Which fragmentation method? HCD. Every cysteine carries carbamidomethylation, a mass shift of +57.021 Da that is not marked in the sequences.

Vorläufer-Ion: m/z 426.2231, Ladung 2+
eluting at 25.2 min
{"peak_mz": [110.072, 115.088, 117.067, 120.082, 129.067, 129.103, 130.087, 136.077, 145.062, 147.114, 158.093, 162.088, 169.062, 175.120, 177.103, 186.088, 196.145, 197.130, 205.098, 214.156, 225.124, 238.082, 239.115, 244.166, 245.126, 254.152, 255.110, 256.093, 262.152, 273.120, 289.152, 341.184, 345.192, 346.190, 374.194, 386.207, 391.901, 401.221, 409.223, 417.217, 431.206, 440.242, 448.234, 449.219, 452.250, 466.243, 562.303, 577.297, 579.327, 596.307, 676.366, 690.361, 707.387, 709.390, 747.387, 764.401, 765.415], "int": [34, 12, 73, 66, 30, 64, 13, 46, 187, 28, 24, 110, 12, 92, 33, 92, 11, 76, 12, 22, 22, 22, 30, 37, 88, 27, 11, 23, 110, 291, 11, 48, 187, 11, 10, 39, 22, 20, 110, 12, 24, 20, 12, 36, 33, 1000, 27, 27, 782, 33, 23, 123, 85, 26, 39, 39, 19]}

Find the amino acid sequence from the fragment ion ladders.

With a charge of 2+, the precursor at m/z 426.2231 amounts to 850.432 Da as a neutral molecule.

y ions: C-terminus first, starting mass water plus a proton (19.018):
y1 175.120: +156.102 = R
y2 262.152: +87.032 = S
y3 409.223: +147.071 = F
y4 466.243: +57.020 = G
y5 579.327: +113.084 = L/I
y6 707.387: +128.060 = Q
Going from the last y ion to the whole peptide (MH+): 144.05 = perhaps G + S (order unknown)

b series from the N-terminal end, starting value H+ (1.007):
b2 145.062: +144.055 = perhaps G + S (order unknown)
b3 273.120: +128.058 = Q
b4 386.207: +113.087 = L/I

These steps get as far as {144.055}QLGFSR, leaving the gaps open. Read L as L or I.

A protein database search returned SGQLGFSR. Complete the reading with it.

144.055 Da is SG, whose residues add up to 144.053.
Its calculated mass is 850.430 Da, and the precursor gives 850.432.

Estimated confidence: 99%
Fragment annotation: y1 = 175.12, y2 = 262.15, y3 = 409.22, y4 = 466.24, y5 = 579.33, y6 = 707.39, b2 = 145.06, b3 = 273.12, b4 = 386.21, y1-NH3 = 158.09, y4-H2O = 448.23, y4-NH3 = 449.22, y5-NH3 = 562.30, y6-NH3 = 690.36, y6-H2O++ = 345.19, y7-NH3 = 747.39, y7-NH3++ = 374.19, b3-H2O = 255.11, b3-NH3 = 256.09, a2 = 117.07, a3 = 245.13, precursor-H2O++ = 417.22, internal GF-CO = 177.10, internal GQ = 186.09, internal GF = 205.10, immonium F = 120.08